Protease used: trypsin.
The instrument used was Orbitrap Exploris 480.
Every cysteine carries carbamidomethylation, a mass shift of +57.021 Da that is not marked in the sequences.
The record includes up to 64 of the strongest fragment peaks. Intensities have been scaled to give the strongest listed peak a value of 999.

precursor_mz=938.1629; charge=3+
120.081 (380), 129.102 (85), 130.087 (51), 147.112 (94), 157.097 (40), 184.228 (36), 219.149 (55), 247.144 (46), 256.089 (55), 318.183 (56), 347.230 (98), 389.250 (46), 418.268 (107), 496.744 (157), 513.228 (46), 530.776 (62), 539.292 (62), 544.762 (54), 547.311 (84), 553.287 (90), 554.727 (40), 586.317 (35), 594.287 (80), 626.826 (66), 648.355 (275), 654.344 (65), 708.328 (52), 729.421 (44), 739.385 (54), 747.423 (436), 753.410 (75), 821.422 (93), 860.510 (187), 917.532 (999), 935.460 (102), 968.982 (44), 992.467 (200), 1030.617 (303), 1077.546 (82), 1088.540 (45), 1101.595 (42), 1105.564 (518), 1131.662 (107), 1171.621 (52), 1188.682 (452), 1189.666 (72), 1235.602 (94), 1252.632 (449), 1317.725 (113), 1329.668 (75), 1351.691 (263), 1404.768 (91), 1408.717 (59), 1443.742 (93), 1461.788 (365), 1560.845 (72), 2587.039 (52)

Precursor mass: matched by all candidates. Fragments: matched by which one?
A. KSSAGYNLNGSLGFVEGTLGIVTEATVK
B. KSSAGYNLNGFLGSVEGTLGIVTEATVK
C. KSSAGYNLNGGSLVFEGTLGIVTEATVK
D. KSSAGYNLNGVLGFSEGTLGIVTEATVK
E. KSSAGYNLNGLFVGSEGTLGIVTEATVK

Option E.

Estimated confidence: 99%
Ion assignments: [(120.08, "F immonium"), (129.10, "y1-H2O"), (130.09, "y1-NH3"), (147.11, "y1"), (157.10, "VG internal"), (219.15, "FV-CO internal"), (247.14, "FV internal"), (318.18, "GLF internal"), (347.23, "y3"), (418.27, "y4"), (496.74, "b10²⁺"), (547.31, "y5"), (553.29, "b11²⁺"), (594.29, "b6"), (626.83, "b12²⁺"), (648.36, "y6"), (708.33, "b7"), (729.42, "y7-H2O"), (739.39, "b15-H2O²⁺"), (747.42, "y7"), (821.42, "b8"), (860.51, "y8"), (917.53, "y9"), (935.46, "b9"), (992.47, "b10"), (1030.62, "y10"), (1088.54, "b11-NH3"), (1101.60, "y22-NH3²⁺"), (1105.56, "b11"), (1131.66, "y11"), (1188.68, "y12"), (1235.60, "b12-NH3"), (1252.63, "b12"), (1317.73, "y13"), (1351.69, "b13"), (1404.77, "y14"), (1408.72, "b14"), (1461.79, "y15"), (1560.85, "y16")]